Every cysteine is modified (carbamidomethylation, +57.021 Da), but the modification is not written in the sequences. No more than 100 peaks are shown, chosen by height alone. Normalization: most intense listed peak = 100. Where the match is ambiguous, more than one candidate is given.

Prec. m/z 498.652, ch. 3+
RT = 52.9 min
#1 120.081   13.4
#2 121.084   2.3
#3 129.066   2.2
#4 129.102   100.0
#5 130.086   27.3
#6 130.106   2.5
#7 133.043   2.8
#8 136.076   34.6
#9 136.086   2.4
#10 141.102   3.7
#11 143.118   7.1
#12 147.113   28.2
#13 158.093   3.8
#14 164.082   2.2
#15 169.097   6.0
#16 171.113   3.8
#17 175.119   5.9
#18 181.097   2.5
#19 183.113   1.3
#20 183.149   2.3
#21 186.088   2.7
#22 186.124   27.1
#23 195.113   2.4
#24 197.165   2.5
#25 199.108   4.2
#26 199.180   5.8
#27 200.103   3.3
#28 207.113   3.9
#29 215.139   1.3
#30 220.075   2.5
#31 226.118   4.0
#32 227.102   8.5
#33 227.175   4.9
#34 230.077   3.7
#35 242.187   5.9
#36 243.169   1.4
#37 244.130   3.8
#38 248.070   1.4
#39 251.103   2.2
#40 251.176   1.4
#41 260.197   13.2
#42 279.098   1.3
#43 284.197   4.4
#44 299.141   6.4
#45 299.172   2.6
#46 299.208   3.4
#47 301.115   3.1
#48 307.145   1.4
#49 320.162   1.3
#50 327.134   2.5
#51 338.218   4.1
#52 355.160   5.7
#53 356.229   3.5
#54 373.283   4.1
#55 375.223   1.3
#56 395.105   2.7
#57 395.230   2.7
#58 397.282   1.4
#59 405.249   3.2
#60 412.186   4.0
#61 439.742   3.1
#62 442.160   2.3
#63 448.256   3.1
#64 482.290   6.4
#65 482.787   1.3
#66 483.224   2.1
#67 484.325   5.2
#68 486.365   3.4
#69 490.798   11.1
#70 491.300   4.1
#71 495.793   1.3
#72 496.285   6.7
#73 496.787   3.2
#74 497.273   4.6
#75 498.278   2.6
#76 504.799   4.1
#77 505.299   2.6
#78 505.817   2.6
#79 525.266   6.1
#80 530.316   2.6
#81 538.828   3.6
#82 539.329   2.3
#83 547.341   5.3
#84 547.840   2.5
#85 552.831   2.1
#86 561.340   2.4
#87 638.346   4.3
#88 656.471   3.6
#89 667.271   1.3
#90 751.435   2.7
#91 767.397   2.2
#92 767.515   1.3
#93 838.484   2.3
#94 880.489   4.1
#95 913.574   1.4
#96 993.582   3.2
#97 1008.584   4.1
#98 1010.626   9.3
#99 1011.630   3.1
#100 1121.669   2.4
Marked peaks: 129.102 is y1-H2O | 130.086 is y1-NH3 | 130.106 is y1-H2O iso1 | 141.102 is b3-H2O^2 | 147.113 is y1 | 169.097 is b2-NH3 | 186.124 is b2 | 242.187 is y2-H2O | 243.169 is y2-NH3 | 260.197 is y2 | 284.197 is internal GIL | 299.172 is internal QGI | 299.208 is b3 | 338.218 is b4-H2O | 355.160 is internal PEQ | 356.229 is b4 | 373.283 is y3 | 397.282 is internal GILL | 412.186 is internal PEQG | 439.742 is b9-NH3^2 | 448.256 is b9^2 | 484.325 is b5 | 486.365 is y4 | 495.793 is b10-H2O^2 | 496.285 is b10-NH3^2 | 496.787 is b10-NH3^2 iso1 | 504.799 is b10^2 | 505.299 is b10^2 iso1 | 505.817 is y9^2 | 525.266 is internal PEQGI | 561.340 is b11^2 | 656.471 is y6 | 838.484 is b8 | 913.574 is y8 | 1008.584 is b10 | 1010.626 is y9 | 1011.630 is y9 iso1 | 1121.669 is b11
Top hit: KGLGKPEQGILLLK (high, 99%)
Molecular formula: C69H124N18O18; Theoretical neutral mass: 1492.9341 Da; Intensity explained: 57%; Protein: Chemotaxis protein CheA (cheA, F7IW68); Protein's organism: Treponema denticola

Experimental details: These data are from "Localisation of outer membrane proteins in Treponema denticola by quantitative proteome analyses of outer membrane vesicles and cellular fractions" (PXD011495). Sample origin: Treponema denticola ATCC 35405. Experimental condition: strain: ATCC 35405. Proteins were subjected to digestion with trypsin. Analysis was carried out on Q Exactive.